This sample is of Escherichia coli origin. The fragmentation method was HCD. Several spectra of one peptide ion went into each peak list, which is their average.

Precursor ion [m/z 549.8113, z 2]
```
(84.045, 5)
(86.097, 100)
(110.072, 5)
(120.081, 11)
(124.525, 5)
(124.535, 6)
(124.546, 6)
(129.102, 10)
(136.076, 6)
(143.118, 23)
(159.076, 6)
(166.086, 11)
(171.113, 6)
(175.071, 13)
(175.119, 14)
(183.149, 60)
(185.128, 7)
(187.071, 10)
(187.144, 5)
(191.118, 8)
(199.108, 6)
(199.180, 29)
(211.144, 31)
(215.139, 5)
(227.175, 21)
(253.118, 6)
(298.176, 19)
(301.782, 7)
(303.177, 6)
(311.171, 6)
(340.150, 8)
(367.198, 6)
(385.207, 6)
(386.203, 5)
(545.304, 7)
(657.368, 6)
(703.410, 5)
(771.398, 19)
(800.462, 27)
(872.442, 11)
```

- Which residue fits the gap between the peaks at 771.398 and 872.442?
  Delta = 101.044; match: threonine (T) (residue mass 101.048).

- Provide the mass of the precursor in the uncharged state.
  Computed: 1097.608 Da. Method: (m/z − 1.00728) × 2.

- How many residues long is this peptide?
  Its length is 9 residues.

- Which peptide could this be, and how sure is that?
  ILTPELEQR
Probability: 99%

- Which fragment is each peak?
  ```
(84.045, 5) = E-H2O immonium
(86.097, 100) = L/I immonium
(110.072, 5) = n/a
(120.081, 11) = n/a
(124.525, 5) = n/a
(124.535, 6) = n/a
(124.546, 6) = n/a
(129.102, 10) = n/a
(136.076, 6) = n/a
(143.118, 23) = n/a
(159.076, 6) = n/a
(166.086, 11) = n/a
(171.113, 6) = n/a
(175.071, 13) = n/a
(175.119, 14) = y(1)
(183.149, 60) = n/a
(185.128, 7) = n/a
(187.071, 10) = n/a
(187.144, 5) = n/a
(191.118, 8) = n/a
(199.108, 6) = n/a
(199.180, 29) = a(2)
(211.144, 31) = n/a
(215.139, 5) = n/a
(227.175, 21) = b(2)
(253.118, 6) = n/a
(298.176, 19) = n/a
(301.782, 7) = n/a
(303.177, 6) = y(2)
(311.171, 6) = n/a
(340.150, 8) = n/a
(367.198, 6) = n/a
(385.207, 6) = n/a
(386.203, 5) = y(6)++
(545.304, 7) = y(4)
(657.368, 6) = n/a
(703.410, 5) = n/a
(771.398, 19) = y(6)
(800.462, 27) = n/a
(872.442, 11) = y(7)
```

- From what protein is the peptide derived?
  Probable diguanylate cyclase DgcJ (dgcJ, P76237), residues 357 to 365.

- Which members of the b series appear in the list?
  b2.

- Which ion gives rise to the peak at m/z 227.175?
  The peak at m/z 227.175 comes from b(2), that is, the first 2 residues (IL), charge 1+.

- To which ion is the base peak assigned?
  For m/z 86.097, the assignment is L/I immonium: the immonium ion of leucine or isoleucine.